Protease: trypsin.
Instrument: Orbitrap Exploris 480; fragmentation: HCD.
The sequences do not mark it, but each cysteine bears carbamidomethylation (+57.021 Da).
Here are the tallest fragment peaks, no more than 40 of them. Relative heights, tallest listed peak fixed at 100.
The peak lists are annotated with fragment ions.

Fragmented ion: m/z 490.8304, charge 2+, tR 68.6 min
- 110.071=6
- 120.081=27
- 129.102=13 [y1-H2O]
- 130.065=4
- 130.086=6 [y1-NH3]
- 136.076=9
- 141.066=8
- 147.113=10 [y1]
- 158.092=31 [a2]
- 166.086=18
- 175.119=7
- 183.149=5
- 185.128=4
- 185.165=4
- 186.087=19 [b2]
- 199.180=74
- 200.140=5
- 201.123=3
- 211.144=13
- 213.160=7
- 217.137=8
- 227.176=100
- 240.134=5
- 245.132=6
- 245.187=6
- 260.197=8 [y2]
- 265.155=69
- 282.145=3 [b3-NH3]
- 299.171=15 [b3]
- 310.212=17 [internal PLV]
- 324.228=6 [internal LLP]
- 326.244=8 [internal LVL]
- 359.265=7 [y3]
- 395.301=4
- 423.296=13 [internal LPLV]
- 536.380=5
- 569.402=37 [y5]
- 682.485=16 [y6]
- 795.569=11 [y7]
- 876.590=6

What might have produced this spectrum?
NALLPLVLK
Posterior probability: 0.99
Not ruled out: none in contention

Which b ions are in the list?
b2 and b3.

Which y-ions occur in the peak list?
y1, y2, y3, y5, y6 and y7.

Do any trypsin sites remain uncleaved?
Zero missed sites.